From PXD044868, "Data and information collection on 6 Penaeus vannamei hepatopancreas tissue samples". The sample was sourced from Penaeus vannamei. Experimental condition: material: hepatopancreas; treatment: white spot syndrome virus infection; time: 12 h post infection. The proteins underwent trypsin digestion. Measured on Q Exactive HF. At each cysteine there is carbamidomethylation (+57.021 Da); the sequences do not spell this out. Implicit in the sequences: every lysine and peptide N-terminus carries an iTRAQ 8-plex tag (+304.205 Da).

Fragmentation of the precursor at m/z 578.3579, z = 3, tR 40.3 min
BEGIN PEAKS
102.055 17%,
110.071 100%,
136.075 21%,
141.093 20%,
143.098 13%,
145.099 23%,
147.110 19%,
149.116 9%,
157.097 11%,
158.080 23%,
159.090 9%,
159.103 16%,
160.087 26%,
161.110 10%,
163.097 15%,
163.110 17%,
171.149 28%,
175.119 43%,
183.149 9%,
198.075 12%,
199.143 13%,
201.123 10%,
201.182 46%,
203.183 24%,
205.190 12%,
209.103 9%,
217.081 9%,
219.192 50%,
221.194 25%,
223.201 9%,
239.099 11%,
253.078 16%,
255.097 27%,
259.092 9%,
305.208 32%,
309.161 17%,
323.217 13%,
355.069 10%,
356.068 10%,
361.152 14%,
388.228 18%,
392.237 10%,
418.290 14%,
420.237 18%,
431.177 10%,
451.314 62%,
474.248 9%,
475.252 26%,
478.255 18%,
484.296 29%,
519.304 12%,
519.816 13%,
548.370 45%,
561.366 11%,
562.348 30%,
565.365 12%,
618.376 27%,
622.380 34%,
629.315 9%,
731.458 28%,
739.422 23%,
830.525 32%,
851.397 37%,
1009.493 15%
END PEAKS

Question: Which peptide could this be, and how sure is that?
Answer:
1) DVVLVHAFPK (99%)

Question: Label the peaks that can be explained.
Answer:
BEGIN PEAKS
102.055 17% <n/a>,
110.071 100% <immonium H>,
136.075 21% <n/a>,
141.093 20% <n/a>,
143.098 13% <n/a>,
145.099 23% <n/a>,
147.110 19% <n/a>,
149.116 9% <n/a>,
157.097 11% <n/a>,
158.080 23% <n/a>,
159.090 9% <n/a>,
159.103 16% <n/a>,
160.087 26% <n/a>,
161.110 10% <n/a>,
163.097 15% <n/a>,
163.110 17% <n/a>,
171.149 28% <n/a>,
175.119 43% <n/a>,
183.149 9% <n/a>,
198.075 12% <n/a>,
199.143 13% <n/a>,
201.123 10% <n/a>,
201.182 46% <n/a>,
203.183 24% <n/a>,
205.190 12% <n/a>,
209.103 9% <n/a>,
217.081 9% <n/a>,
219.192 50% <n/a>,
221.194 25% <n/a>,
223.201 9% <n/a>,
239.099 11% <n/a>,
253.078 16% <n/a>,
255.097 27% <n/a>,
259.092 9% <n/a>,
305.208 32% <n/a>,
309.161 17% <n/a>,
323.217 13% <n/a>,
355.069 10% <n/a>,
356.068 10% <n/a>,
361.152 14% <n/a>,
388.228 18% <n/a>,
392.237 10% <a1>,
418.290 14% <n/a>,
420.237 18% <b1>,
431.177 10% <n/a>,
451.314 62% <y1>,
474.248 9% <n/a>,
475.252 26% <n/a>,
478.255 18% <n/a>,
484.296 29% <b6(2+)>,
519.304 12% <b2>,
519.816 13% <b7(2+)>,
548.370 45% <y2>,
561.366 11% <n/a>,
562.348 30% <n/a>,
565.365 12% <n/a>,
618.376 27% <b3>,
622.380 34% <n/a>,
629.315 9% <n/a>,
731.458 28% <b4>,
739.422 23% <n/a>,
830.525 32% <b5>,
851.397 37% <n/a>,
1009.493 15% <n/a>
END PEAKS

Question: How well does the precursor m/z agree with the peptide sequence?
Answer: Using the theoretical m/z of 578.3572, one obtains an error of +1.3 ppm.

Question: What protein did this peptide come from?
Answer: GST-N-Metaxin-like protein (C7M84_025040, A0A423TZD3), residues 60 to 69.